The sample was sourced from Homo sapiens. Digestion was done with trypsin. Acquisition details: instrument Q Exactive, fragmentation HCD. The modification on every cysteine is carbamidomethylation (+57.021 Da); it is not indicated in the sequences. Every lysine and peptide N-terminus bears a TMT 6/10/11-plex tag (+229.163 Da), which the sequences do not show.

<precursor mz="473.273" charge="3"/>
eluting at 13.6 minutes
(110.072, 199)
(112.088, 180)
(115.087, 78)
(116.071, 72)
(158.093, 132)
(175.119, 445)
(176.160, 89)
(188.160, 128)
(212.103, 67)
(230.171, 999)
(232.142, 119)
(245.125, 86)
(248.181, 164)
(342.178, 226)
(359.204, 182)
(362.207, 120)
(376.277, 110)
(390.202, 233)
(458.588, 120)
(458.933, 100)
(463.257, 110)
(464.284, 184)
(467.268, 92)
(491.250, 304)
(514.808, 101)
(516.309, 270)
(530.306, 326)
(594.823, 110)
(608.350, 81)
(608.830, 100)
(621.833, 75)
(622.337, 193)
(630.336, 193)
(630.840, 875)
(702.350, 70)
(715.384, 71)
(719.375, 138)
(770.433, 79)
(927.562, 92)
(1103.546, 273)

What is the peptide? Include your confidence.
CTPNKPSR [99%]

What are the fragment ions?
230.171	whole tag
175.119	y1
530.306	b5 2+
491.250	b2
390.202	b1
342.178	y3-NH3
464.284	y6 2+
359.204	y3
112.088	Imm-R-NH3
158.093	y1-NH3
362.207	a1
463.257	a2
514.808	y7 2+
467.268	precursor-H2O 3+
927.562	y6
245.125	y2-NH3
702.350	b4

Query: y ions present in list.
y1, y3, y6 and y7.

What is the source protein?
Sarcoplasmic/endoplasmic reticulum calcium ATPase 2 (ATP2A2, P16615), residues 498 to 505.

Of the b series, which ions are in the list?
b1, b2, b4 and b5.

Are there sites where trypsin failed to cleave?
There are none.